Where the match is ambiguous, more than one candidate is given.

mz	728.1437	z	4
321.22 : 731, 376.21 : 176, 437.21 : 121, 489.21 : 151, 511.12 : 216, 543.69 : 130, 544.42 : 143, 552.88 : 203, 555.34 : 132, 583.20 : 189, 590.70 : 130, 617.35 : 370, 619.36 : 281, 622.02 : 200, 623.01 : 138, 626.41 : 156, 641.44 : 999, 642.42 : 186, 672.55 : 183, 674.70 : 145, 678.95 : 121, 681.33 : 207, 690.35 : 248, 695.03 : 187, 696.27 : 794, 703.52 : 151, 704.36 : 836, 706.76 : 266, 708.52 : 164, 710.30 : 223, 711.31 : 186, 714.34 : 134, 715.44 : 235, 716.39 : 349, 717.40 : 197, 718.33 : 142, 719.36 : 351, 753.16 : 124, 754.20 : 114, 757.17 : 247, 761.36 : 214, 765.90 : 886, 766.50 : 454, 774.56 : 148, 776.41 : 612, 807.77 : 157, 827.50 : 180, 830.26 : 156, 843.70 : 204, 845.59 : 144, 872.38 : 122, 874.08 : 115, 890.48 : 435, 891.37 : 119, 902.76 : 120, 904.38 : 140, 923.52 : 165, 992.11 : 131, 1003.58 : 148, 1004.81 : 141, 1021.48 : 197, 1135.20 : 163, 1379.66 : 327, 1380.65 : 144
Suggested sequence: (tmt)-FELPM(ox)GTTEQPPLPQQTQPPAK(tmt) [very likely]
Mods: a TMT 6/10/11-plex tag on the N-terminus, oxidation on M5 and a TMT 6/10/11-plex tag on K22
Theoretical neutral mass: 2908.5410 Da
Precursor mass error: +1.6 ppm
Matched intensity: 31%
Cleavages seen: 8 of 21
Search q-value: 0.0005
Protein: Cleavage and polyadenylation specificity factor subunit 4 (CPSF4, O95639)
Protein positions: 169-190
Neutral mass: 2908.546 Da
Identified fragments: y4 at 641.44; y12++ at 765.90; y4++ at 321.22; b4 at 716.39; b10 at 1379.66; b3 at 619.36; b7 at 1021.48; y4 M+1 at 642.42; y1 at 376.21; b18++ at 1135.20; y13++ at 830.26; b7-H2O at 1003.58; b10 M+1 at 1380.65; y3 at 544.42

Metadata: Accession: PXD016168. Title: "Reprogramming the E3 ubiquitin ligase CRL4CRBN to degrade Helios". This one is from Homo sapiens. Experimental condition: run type: fraction series; strain: Jurkat; material: cells; health: T-cell acute lymphoblastic leukemia cell line; time: 4 hours; tmt channels: vehicle (DMSO) x3, ALV1 1 µM, ALV2 1 µM; fraction: 5. The proteins were cleaved with trypsin. Instrument: Orbitrap Fusion Lumos, CID. MS2 resolution: low (0.5 m/z tolerance).